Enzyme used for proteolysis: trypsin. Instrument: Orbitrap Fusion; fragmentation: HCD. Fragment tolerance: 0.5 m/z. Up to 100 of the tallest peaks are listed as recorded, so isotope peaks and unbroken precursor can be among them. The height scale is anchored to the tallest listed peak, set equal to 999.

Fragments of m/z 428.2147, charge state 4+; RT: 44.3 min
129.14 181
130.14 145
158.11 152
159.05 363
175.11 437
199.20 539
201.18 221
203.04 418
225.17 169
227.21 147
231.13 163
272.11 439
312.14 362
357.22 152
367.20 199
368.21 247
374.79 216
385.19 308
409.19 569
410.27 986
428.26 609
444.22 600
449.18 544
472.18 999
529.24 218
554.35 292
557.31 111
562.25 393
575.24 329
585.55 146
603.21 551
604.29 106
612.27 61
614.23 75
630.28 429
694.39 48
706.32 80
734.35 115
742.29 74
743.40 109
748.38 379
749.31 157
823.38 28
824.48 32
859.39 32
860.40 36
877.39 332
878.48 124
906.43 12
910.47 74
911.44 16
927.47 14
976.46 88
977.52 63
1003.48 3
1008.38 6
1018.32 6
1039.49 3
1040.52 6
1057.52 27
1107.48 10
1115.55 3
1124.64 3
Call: RDLSMMVEWLHHR
P(correct): 0.99
PTMs: none | Error: +0.4 ppm | Bonds covered: 11 of 12 | Measured neutral mass: 1708.830 Da | Residues the ladder does not order: R1-D2
Peak annotations:
472.18,b4
444.22,a4
603.21,b5
449.18,y3
272.11,b2
175.11,y1
562.25,y4
748.38,y5
159.05,immonium W
312.14,y2
877.39,y6
575.24,b9^2 or a5
385.19,b3
554.35,y8^2
374.79,y5^2
367.20,b3-H2O
129.14,a1
225.17,y3^2
749.31,y5 13C
357.22,a3
158.11,y1-NH3
878.48,y6 13C
734.35,b6
604.29,b5 13C
976.46,y7
706.32,a6
977.52,y7 13C
860.40,y6-NH3
859.39,y6-H2O
1107.48,y8